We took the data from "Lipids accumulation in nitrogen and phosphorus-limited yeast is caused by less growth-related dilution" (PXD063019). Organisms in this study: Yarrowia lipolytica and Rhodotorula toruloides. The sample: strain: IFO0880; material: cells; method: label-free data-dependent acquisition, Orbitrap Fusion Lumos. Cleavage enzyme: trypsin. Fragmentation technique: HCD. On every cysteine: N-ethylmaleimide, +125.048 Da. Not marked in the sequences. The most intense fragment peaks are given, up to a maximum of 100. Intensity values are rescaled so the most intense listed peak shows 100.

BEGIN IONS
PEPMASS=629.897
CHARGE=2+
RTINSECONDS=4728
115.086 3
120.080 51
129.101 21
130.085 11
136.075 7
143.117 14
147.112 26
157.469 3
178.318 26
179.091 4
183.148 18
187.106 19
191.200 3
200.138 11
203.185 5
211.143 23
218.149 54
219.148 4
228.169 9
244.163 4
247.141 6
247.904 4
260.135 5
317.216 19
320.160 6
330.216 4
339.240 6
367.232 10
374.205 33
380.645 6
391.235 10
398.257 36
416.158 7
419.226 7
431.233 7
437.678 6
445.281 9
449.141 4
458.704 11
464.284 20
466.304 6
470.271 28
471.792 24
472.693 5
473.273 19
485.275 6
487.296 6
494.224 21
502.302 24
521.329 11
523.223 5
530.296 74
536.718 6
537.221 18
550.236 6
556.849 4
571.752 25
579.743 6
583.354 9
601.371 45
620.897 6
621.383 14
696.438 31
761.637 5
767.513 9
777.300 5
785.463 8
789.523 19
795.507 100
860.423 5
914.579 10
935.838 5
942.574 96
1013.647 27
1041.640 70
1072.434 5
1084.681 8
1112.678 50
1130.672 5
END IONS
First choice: RVVDLLVFVAK
Confidence: confident
Mods: none; Chemical formula: C60H103N15O14; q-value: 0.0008; Protein's organism: Rhodotorula toruloides; Observed mass: 1257.779 Da; Residues whose order the peaks leave open: R1-D4
Explained peaks:
  147.112 y1
  218.149 y2
  317.216 y3
  464.284 y4
  789.523 y7
  470.271 b4
  583.354 b5
  696.438 b6
  795.507 b7
  398.257 b7²⁺
  942.574 b8
  471.792 b8²⁺
  1041.640 b9
  521.329 b9²⁺
  1112.678 b10
  556.849 b10²⁺
  129.101 y1-H2O
  130.085 y1-NH3
  200.138 y2-H2O
  1084.681 y10-H2O
  767.513 a7
  914.579 a8
  1013.647 a9
  620.897 prec-H2O²⁺
  621.383 prec-NH3²⁺
  219.148 VF-CO internal
  247.141 VF internal
  120.080 imm F